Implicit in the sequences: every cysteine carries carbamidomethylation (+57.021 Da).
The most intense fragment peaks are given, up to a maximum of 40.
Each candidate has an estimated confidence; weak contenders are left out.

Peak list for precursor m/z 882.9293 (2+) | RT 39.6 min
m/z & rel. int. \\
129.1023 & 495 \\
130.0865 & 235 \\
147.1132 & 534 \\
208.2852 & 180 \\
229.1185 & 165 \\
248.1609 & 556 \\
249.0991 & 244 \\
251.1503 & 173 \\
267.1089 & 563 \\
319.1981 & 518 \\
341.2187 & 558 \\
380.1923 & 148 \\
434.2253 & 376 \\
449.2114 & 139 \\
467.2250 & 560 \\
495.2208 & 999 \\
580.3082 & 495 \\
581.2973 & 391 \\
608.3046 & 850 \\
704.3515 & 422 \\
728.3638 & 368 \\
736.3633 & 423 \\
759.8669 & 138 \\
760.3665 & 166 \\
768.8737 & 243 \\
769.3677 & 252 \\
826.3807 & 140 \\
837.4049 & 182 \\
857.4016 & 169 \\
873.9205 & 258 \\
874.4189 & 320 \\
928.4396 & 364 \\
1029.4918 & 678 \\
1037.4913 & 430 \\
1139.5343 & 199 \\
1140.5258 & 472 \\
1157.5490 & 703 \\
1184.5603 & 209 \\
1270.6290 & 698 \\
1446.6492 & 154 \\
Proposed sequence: unassigned

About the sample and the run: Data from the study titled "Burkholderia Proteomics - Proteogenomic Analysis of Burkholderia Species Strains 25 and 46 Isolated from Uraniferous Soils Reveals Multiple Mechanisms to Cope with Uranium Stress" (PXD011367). Species of origin: Burkholderia sp. H5.7(2011). The sample: strain: SRS-46; genome: SAMN08567954; material: cells; treatment: untreated (no uranium); dose: 0 µM uranium; time: 1 day; medium: 4 M medium with 0.04% yeast extract. Protease: trypsin. The data come from Q Exactive.